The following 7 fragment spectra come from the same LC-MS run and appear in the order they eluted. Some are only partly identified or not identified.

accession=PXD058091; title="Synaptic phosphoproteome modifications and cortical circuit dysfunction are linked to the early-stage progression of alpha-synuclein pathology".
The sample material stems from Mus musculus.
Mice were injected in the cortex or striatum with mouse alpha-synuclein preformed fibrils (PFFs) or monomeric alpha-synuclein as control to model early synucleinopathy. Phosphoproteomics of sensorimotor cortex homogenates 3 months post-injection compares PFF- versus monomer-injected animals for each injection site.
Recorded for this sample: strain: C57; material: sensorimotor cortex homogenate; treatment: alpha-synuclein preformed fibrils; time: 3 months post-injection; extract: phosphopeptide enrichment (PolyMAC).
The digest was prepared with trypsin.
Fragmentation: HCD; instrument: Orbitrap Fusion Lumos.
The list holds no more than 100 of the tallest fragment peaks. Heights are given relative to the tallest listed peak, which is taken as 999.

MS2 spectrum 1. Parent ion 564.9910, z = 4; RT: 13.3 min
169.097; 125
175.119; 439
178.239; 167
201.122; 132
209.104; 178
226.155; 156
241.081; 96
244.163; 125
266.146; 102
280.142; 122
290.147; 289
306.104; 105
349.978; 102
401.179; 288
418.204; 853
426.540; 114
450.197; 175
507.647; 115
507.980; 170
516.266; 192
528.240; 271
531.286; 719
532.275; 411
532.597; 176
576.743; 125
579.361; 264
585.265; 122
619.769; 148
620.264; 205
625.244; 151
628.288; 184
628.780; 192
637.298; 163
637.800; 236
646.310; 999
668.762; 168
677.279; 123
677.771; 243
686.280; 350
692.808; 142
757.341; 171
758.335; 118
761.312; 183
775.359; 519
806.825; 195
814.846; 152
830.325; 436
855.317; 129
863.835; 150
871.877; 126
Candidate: TDRGTDDS(+79.97)PKNSQEDLQDR, probability 0.90
Identified fragments: 175.119 y1; 226.155 internal PK; 266.146 y4²⁺; 290.147 y2; 401.179 y3-NH3; 418.204 y3; 528.240 b10-H3PO4²⁺; 531.286 y4; 585.265 b11-H3PO4²⁺; 625.244 b11-H2O²⁺; 628.780 b12-H3PO4²⁺; 646.310 y5; 668.762 b12-H2O²⁺; 677.771 b12²⁺; 692.808 b13-H3PO4²⁺; 757.341 y6-H2O; 758.335 y6-NH3; 761.312 b7; 775.359 y6; 814.846 b15-H3PO4²⁺; 830.325 b8-H3PO4; 855.317 b15-NH3²⁺; 863.835 b15²⁺

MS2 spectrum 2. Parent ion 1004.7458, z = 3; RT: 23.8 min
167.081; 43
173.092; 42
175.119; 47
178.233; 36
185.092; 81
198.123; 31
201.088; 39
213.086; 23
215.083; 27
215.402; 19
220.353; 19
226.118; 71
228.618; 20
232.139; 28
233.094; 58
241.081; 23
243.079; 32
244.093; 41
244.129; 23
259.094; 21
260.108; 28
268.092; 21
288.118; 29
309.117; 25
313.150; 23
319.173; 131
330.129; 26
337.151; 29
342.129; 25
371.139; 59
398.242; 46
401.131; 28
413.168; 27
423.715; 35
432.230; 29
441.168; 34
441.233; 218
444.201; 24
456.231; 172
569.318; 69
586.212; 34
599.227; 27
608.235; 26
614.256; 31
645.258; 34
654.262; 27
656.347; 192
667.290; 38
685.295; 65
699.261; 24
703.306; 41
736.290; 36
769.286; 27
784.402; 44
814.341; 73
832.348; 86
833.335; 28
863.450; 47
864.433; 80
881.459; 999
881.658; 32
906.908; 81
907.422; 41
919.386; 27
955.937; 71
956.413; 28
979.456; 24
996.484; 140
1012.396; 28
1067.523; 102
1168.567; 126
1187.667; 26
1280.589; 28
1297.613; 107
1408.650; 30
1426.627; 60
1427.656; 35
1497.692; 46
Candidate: EMQDKAESES(+79.97)DGQAEETADPQSLHSGR, probability 0.85; else EMQDKAES(+79.97)ESDGQAEETADPQSLHSGR, probability 0.15
Same sequence; the site is what is uncertain.
Identified fragments, taking the likeliest candidate: 173.092 internal TA; 175.119 y1; 185.092 internal DP-CO; 198.123 internal PQ-CO; 201.088 internal AE; 213.086 internal DP; 226.118 internal PQ; 228.618 y4²⁺; 232.139 y2; 233.094 a2; 241.081 internal EE-H2O; 243.079 b2-H2O; 244.093 internal QD; 244.129 internal DK; 259.094 internal EE; 260.108 internal MQ; 288.118 internal AES; 313.150 internal PQS; 319.173 y3; 330.129 internal AEE; 371.139 b3-H2O; 432.230 y8-H2O²⁺; 441.233 y8²⁺; 456.231 y4; 569.318 y5; 614.256 b5-H2O; 645.258 b12-H3PO4²⁺; 656.347 y6; 685.295 b6-H2O; 703.306 b6; 784.402 y7; 814.341 b7-H2O; 832.348 b7; 863.450 y8-H2O; 864.433 y8-NH3; 881.459 y8; 919.386 b8; 979.456 y9-NH3; 996.484 y9; 1067.523 y10; 1168.567 y11; 1280.589 y12-NH3; 1297.613 y12; 1408.650 y13-H2O; 1497.692 y14

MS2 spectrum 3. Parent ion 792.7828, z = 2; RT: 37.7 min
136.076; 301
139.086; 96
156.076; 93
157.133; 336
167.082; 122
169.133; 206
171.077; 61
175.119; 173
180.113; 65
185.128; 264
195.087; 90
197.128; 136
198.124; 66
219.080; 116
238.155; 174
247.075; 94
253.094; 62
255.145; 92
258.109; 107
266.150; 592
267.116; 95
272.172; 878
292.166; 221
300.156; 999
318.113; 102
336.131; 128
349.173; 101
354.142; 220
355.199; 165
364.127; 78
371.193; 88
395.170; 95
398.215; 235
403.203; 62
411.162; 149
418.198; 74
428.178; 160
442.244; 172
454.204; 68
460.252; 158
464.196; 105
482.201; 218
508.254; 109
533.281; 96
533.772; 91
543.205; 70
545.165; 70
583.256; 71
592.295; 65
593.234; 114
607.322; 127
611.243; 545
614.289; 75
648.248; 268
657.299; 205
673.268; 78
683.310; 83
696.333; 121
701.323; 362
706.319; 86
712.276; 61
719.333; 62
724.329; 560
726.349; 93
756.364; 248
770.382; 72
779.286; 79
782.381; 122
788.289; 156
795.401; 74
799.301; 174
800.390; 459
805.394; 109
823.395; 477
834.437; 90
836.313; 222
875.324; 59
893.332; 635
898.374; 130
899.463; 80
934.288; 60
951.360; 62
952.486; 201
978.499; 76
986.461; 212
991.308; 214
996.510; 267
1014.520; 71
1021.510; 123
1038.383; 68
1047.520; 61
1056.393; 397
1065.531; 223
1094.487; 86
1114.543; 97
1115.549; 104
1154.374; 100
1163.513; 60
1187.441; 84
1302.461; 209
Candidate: LADMYGGMDS(+79.97)DKDS, probability 0.95; else LADMYGGMDSDKDS(+79.97), probability 0.05
Same sequence; the site is what is uncertain.
Identified fragments, taking the likeliest candidate: 136.076 imm Y; 157.133 a2; 185.128 b2; 300.156 b3; 318.113 internal ADM; 349.173 y3; 464.196 y4; 648.248 y6-H3PO4; 779.286 y7-H3PO4; 836.313 y8-H3PO4; 893.332 y9-H3PO4; 934.288 y8; 991.308 y9; 1056.393 y10-H3PO4; 1154.374 y10; 1187.441 y11-H3PO4; 1302.461 y12-H3PO4

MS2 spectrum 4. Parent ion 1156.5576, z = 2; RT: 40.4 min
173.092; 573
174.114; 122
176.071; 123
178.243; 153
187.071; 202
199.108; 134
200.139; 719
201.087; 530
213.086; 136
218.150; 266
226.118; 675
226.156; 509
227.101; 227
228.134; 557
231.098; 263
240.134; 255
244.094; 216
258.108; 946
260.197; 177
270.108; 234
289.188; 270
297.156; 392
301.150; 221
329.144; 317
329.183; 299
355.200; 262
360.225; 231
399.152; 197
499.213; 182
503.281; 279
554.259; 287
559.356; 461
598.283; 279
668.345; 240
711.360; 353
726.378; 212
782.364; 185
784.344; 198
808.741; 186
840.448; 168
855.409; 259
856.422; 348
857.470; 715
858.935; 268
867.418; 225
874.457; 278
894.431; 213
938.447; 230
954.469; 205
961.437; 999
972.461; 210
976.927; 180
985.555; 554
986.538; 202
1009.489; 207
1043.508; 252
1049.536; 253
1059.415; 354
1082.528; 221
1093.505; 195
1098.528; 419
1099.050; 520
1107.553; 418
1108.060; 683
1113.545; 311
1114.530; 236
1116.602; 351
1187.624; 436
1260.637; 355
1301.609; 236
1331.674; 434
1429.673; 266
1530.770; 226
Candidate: NLTS(+79.97)SSLNDISDKPEKDQLK, probability 0.40; else NLTSS(+79.97)SLNDISDKPEKDQLK, probability 0.20; else NLTSSS(+79.97)LNDISDKPEKDQLK, probability 0.20; else another sequence or form, probability 0.20
Same sequence; the site is what is uncertain.
Identified fragments, taking the likeliest candidate: 200.139 a2; 228.134 b2; 260.197 y2; 329.183 b3; 503.281 y4; 598.283 internal PEKDQ; 711.360 internal PEKDQL; 840.448 y7-NH3; 856.422 b16-H3PO4²⁺; 857.470 y7; 985.555 y8; 1107.553 parent-H3PO4²⁺; 1108.060 parent-H3PO4²⁺ isotope; 1114.530 b11-H3PO4; 1187.624 y10

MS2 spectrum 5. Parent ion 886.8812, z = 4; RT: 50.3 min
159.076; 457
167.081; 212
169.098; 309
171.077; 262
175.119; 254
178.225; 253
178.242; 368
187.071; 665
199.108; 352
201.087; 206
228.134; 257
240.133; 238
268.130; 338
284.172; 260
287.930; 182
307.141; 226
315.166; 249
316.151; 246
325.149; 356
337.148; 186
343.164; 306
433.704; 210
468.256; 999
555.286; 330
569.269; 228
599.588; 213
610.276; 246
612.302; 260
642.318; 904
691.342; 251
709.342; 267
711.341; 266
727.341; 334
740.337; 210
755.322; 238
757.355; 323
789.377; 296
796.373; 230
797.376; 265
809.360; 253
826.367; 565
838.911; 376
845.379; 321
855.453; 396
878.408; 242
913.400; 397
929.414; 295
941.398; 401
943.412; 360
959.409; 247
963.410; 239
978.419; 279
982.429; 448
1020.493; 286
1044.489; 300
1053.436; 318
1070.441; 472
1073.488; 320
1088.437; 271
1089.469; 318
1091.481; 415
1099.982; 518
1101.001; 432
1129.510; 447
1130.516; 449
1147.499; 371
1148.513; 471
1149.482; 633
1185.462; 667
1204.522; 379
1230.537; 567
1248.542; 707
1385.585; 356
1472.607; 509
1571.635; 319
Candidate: GEGSSSLHASSFTPGTSPTSVSSLDEDS(+79.97)DSSPSHK, probability 0.55; else GEGSSSLHASSFTPGTS(+79.97)PTSVSSLDEDSDSSPSHK, probability 0.15; else GEGSSSLHASSFTPGTSPTSVSS(+79.97)LDEDSDSSPSHK, probability 0.10; else another sequence or form, probability 0.20
Same sequence; the site is what is uncertain.
Identified fragments, taking the likeliest candidate: 159.076 a2; 187.071 b2; 199.108 internal TP; 284.172 y2; 316.151 internal SLD; 468.256 y4; 555.286 y5; 642.318 y6; 755.322 b8; 826.367 b9; 913.400 b10; 929.414 b20-H2O²⁺; 941.398 y9-H3PO4; 982.429 b11-H2O; 1070.441 y10-H3PO4; 1099.982 y22-H3PO4²⁺; 1147.499 b12; 1185.462 y11-H3PO4; 1230.537 b13-H2O; 1248.542 b13; 1385.585 y13-H3PO4; 1472.607 y14-H3PO4

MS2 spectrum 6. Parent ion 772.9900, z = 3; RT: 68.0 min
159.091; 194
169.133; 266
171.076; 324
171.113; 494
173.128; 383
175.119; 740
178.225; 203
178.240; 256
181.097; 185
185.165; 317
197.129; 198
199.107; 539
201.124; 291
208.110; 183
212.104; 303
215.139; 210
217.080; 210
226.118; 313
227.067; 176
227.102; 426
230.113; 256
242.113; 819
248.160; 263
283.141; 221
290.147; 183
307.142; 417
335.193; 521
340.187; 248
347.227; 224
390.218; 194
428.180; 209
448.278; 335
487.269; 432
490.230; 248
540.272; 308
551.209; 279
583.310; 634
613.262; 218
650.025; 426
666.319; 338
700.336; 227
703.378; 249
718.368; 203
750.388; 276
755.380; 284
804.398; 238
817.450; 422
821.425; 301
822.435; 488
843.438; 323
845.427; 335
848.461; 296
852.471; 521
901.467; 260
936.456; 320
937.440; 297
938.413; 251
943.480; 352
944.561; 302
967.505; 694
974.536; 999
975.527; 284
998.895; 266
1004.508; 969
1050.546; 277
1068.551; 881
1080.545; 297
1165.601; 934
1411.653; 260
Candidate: AASADS(+79.97)TT(+79.97)EGTPTDGFTVLSTK, probability 0.15; else AASADS(+79.97)TTEGT(+79.97)PTDGFTVLSTK, probability 0.15; else AASADS(+79.97)T(+79.97)TEGTPTDGFTVLSTK, probability 0.15; else AASADSTT(+79.97)EGT(+79.97)PTDGFTVLSTK, probability 0.10; else another sequence or form, probability 0.45
Same sequence; the site is what is uncertain.
Identified fragments, taking the likeliest candidate: 212.104 b3-H2O; 230.113 b3; 248.160 y2; 283.141 b4-H2O; 335.193 y3; 448.278 y4; 583.310 y11²⁺; 852.471 y8; 967.505 y9; 1050.546 y10-H2O; 1068.551 y10; 1165.601 y11

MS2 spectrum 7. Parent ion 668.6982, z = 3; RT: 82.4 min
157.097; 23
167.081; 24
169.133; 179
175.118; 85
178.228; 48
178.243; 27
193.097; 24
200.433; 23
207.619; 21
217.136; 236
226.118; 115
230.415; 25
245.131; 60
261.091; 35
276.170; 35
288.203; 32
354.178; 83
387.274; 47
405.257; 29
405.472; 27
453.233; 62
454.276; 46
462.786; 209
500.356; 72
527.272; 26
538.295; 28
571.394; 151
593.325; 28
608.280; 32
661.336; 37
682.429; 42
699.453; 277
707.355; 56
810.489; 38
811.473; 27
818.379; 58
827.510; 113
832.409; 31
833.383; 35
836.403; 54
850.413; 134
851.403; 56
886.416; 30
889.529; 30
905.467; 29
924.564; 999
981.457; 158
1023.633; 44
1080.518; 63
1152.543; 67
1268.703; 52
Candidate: IMESFKNMVPQQALVIR, probability 0.99
Identified fragments: 175.118 y1; 217.136 a2; 226.118 internal PQ; 245.131 b2; 261.091 internal ME; 276.170 internal FK; 288.203 y2; 354.178 internal PQQ; 387.274 y3; 454.276 y8-NH3²⁺; 462.786 y8²⁺; 500.356 y4; 538.295 internal PQQAL; 571.394 y5; 608.280 b5; 682.429 y6-NH3; 699.453 y6; 810.489 y7-NH3; 827.510 y7; 832.409 b7-H2O; 833.383 b7-NH3; 850.413 b7; 924.564 y8; 981.457 b8; 1023.633 y9; 1080.518 b9